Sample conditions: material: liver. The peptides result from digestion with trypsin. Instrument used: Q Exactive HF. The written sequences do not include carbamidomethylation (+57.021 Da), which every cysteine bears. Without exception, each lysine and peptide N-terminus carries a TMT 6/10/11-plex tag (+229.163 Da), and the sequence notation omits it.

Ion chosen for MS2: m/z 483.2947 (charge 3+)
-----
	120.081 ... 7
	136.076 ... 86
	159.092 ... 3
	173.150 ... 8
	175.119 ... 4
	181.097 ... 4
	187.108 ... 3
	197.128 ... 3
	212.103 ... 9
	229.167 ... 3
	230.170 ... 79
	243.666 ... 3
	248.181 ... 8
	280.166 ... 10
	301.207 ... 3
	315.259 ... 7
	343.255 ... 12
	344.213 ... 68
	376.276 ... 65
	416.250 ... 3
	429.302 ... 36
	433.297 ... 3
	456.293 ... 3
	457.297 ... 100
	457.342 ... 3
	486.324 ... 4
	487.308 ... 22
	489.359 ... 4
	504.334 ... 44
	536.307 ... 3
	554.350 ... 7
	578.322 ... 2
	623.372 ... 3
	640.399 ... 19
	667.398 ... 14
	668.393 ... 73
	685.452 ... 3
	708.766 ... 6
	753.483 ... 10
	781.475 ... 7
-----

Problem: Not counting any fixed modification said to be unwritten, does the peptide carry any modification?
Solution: The answer is no.

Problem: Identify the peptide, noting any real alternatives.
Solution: NLPNLYQK, near certain

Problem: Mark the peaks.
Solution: 457.297 is b2 | 136.076 is imm Y | 230.170 is intact tag | 668.393 is b4 | 344.213 is b1 | 376.276 is y1 | 504.334 is y2 | 429.302 is a2 | 487.308 is y2-17 | 640.399 is a4 | 667.398 is y3 | 753.483 is a5 | 212.103 is int(PN) | 554.350 is b3 | 781.475 is b5 | 486.324 is y2-18